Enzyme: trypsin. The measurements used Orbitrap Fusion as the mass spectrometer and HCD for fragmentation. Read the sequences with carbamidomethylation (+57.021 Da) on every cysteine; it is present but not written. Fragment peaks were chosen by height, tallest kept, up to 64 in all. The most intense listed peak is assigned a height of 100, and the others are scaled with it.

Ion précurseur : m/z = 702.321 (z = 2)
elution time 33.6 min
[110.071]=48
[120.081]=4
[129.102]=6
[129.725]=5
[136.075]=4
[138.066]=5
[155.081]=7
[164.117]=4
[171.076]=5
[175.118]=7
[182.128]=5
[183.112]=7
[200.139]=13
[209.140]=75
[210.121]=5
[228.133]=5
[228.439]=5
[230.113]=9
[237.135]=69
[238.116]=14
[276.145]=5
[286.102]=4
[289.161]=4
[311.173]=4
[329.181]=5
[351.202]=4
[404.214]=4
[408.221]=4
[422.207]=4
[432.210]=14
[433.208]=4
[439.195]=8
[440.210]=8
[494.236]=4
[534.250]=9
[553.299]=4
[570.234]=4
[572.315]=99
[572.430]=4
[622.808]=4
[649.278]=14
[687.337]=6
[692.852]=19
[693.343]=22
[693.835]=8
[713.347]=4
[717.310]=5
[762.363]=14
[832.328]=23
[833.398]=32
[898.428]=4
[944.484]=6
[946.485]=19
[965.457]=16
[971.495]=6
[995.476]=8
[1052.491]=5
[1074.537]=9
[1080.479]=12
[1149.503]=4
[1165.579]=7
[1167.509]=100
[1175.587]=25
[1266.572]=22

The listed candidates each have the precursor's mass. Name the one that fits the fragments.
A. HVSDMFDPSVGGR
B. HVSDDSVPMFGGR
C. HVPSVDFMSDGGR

Candidate A: HVSDMFDPSVGGR.

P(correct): 0.99
Marked peaks: y1 (175.118); y3 (289.161); y6 (572.315); y7 (687.337); y9 (965.457); y10 (1080.479); y11 (1167.509); y12 (1266.572); b2 (237.135); b4 (439.195); b5 (570.234); b6 (717.310); b7 (832.328); y11-18 (1149.503); a2 (209.140); immonium H (110.071); immonium F (120.081)